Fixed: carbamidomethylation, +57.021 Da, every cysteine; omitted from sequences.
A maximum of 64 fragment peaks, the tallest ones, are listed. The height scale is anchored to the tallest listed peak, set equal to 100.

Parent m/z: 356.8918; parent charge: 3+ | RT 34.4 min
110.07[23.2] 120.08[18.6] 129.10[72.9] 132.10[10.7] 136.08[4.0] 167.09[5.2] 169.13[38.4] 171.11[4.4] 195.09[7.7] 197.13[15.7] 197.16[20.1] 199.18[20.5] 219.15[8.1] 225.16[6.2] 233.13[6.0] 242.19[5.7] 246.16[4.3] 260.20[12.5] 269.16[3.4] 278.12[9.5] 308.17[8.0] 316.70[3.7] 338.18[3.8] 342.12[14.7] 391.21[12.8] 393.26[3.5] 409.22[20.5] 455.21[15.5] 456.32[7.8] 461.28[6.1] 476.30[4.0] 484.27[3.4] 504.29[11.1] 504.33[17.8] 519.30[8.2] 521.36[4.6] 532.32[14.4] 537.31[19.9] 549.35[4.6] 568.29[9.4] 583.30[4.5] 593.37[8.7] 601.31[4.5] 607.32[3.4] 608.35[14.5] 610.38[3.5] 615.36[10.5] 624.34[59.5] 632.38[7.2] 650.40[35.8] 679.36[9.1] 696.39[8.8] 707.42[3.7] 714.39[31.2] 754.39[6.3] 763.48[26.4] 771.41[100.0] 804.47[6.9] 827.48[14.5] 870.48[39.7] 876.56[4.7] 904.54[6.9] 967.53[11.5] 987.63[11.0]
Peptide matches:
* KIIGHM[Oxidation]LKL	0.99
PTMs: oxidation on M6; Calculated monoisotopic mass: 1067.6525 Da; Mass error: +1.0 ppm; Cleavages seen: 6 of 8; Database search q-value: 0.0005; Protein: Platelet-activating factor acetylhydrolase (PLA2G7, Q13093); Order not fixed by the main ion series: K1-I2, G4-H5
Peak annotations:
110.07[23.2] [imm H] 120.08[18.6] [unassigned] 129.10[72.9] [unassigned] 132.10[10.7] [y1] 136.08[4.0] [unassigned] 167.09[5.2] [unassigned] 169.13[38.4] [b3-H2O++] 171.11[4.4] [unassigned] 195.09[7.7] [unassigned] 197.13[15.7] [unassigned] 197.16[20.1] [unassigned] 199.18[20.5] [unassigned] 219.15[8.1] [unassigned] 225.16[6.2] [b2-NH3] 233.13[6.0] [unassigned] 242.19[5.7] [b2] 246.16[4.3] [unassigned] 260.20[12.5] [y2] 269.16[3.4] [unassigned] 278.12[9.5] [unassigned] 308.17[8.0] [unassigned] 316.70[3.7] [unassigned] 338.18[3.8] [unassigned] 342.12[14.7] [unassigned] 391.21[12.8] [unassigned] 393.26[3.5] [unassigned] 409.22[20.5] [unassigned] 455.21[15.5] [unassigned] 456.32[7.8] [y4-CH4SO] 461.28[6.1] [unassigned] 476.30[4.0] [unassigned] 484.27[3.4] [unassigned] 504.29[11.1] [unassigned] 504.33[17.8] [unassigned] 519.30[8.2] [unassigned] 521.36[4.6] [a5] 532.32[14.4] [b5-NH3] 537.31[19.9] [unassigned] 549.35[4.6] [b5] 568.29[9.4] [unassigned] 583.30[4.5] [unassigned] 593.37[8.7] [y5-CH4SO] 601.31[4.5] [unassigned] 607.32[3.4] [unassigned] 608.35[14.5] [unassigned] 610.38[3.5] [unassigned] 615.36[10.5] [unassigned] 624.34[59.5] [unassigned] 632.38[7.2] [b6-CH4SO] 650.40[35.8] [y6-CH4SO] 679.36[9.1] [b6-NH3] 696.39[8.8] [b6] 707.42[3.7] [unassigned] 714.39[31.2] [y6] 754.39[6.3] [unassigned] 763.48[26.4] [y7-CH4SO] 771.41[100.0] [unassigned] 804.47[6.9] [unassigned] 827.48[14.5] [y7] 870.48[39.7] [unassigned] 876.56[4.7] [y8-CH4SO] 904.54[6.9] [unassigned] 967.53[11.5] [unassigned] 987.63[11.0] [unassigned]
Further peaks fit a co-eluting peptide: TPVFSKARY/3 at m/z 356.87, with 338.18 [y2], 409.22 [y3], 537.31 [y4], 624.34 [y5], 771.41 [y6], 870.48 [y7], 967.53 [y8]

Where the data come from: PMA-differentiated THP-1 cells infected with BCG-GFP; lysis, immunoprecipitation with W6/32 (HLA class I), acid elution, RP-HPLC cleanup into two pooled fractions (odd/even); nanoLC-MS/MS on Orbitrap Fusion Lumos, HCD, searched with no enzyme specificity. Recorded for this sample: organism: Homo sapiens infected with Mycobacterium bovis BCG; strain: THP-1; material: macrophage-like cells (PMA-differentiated); treatment: infection with BCG-GFP; extract: HLA class I-bound peptides (W6/32 immunoprecipitation); fraction: pooled odd HPLC fractions. The peptides under study were measured in the absence of a protease digestion step. Source instrument: Orbitrap Fusion Lumos.